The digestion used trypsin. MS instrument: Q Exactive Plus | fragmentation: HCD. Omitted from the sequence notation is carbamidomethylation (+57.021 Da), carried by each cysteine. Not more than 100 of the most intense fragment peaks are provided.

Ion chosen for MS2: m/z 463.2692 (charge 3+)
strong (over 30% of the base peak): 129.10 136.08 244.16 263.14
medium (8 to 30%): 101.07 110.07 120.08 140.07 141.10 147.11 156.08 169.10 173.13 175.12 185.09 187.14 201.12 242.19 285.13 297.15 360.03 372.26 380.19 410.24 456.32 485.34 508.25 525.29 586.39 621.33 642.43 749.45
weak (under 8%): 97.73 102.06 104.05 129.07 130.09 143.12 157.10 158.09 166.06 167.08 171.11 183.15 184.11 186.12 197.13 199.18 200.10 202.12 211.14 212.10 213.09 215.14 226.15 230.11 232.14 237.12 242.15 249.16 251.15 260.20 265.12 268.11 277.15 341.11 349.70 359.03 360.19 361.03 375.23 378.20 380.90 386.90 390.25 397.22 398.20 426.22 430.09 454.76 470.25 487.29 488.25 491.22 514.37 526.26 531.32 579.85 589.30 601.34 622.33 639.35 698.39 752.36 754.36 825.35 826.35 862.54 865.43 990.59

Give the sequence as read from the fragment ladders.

Precursor: m/z 463.2692; charge: 3+; neutral mass: 1386.786 Da.

y series (read from the C-terminus; start 19.018, water plus a proton):
y1 147.11: +128.09 = K
y2 244.16: +97.05 = P
y3 372.26: +128.10 = K
y4 485.34: +113.08 = L/I
y5 586.39: +101.05 = T
y6 749.45: +163.06 = Y
y7 862.54: +113.09 = L/I
y8 990.59: +128.05 = Q
Step from the last y ion to MH+: 397.20 = a stretch of undetermined residues

b ladder from the N-terminus, baseline proton = 1.007:
b2 230.11: +229.10 = a gap, perhaps Q + T
b4 398.20: +168.09 = a gap, perhaps A + P
b5 526.26: +128.06 = Q
b6 639.35: +113.09 = L/I

These steps get as far as [229.10][168.09]QLYTLKPK, leaving the gaps open. Leu and Ile weigh the same, so both are written L.

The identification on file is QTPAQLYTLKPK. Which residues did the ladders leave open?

229.10: QT, 229.106 by calculation
168.09: PA, 168.090 by calculation
Peptide mass: 1386.787 Da (calculated).

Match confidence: high
Fragment matches: 147.11 [y(1) +K] | 244.16 [y(2) +P] | 372.26 [y(3) +K] | 485.34 [y(4) +L] | 586.39 [y(5) +T] | 749.45 [y(6) +Y] | 375.23 [y(6)++] | 862.54 [y(7) +L] | 990.59 [y(8) +Q] | 531.32 [y(9)++ +A] | 579.85 [y(10)++ +P] | 386.90 [y(10)+++] | 230.11 [b(2) +QT] | 398.20 [b(4) +PA] | 526.26 [b(5) +Q] | 639.35 [b(6) +L] | 129.10 [y(1)-H2O] | 130.09 [y(1)-NH3] | 226.15 [y(2)-H2O] | 487.29 [y(8)-NH3++] | 212.10 [b(2)-H2O] | 213.09 [b(2)-NH3] | 380.19 [b(4)-H2O] | 508.25 [b(5)-H2O] | 621.33 [b(6)-H2O] | 101.07 [a(1)] | 202.12 [a(2)] | 297.15 [int PAQ] | 360.19 [int LYT-H2O] | 378.20 [int LYT] | 410.24 [int PAQL] | 136.08 [Imm-Y]